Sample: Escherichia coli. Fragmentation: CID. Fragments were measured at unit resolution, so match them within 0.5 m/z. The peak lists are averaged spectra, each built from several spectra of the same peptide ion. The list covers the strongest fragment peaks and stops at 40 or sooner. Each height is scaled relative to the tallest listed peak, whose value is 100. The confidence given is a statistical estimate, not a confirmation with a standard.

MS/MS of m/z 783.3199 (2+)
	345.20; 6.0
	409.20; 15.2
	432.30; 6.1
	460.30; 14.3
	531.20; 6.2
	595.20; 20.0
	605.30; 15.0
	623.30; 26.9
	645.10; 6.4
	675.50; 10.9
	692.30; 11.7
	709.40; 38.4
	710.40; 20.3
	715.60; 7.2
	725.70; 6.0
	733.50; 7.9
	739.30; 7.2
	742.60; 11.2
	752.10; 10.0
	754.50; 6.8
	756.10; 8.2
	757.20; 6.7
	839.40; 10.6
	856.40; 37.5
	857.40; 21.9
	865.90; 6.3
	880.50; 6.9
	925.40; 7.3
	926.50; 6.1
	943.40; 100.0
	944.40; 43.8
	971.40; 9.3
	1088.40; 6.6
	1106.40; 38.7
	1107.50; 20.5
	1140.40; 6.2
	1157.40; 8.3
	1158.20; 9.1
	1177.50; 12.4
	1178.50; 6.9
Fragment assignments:
mz,ion
409.20,y3
595.20,y4
709.40,y5
856.40,y6
943.40,y7
1106.40,y8
1177.50,y9
675.50,y11 2+
460.30,b5
623.30,b6
857.40,b8
971.40,b9
1157.40,b10
925.40,y7-H2O
1088.40,y8-H2O
605.30,b6-H2O
1140.40,b10-NH3
432.30,a5
692.30,b7-H2O or y5-NH3
839.40,y6-NH3 or b8-H2O
710.40,y5 M+1
944.40,y7 M+1
1107.50,y8 M+1
1178.50,y9 M+1
Candidate: DTGDAYSFNWSM[Oxidation]R
Probability correct: 0.99
Molecular formula: C67H92N18O24S | Monoisotopic mass: 1564.6253 Da | Species: Escherichia coli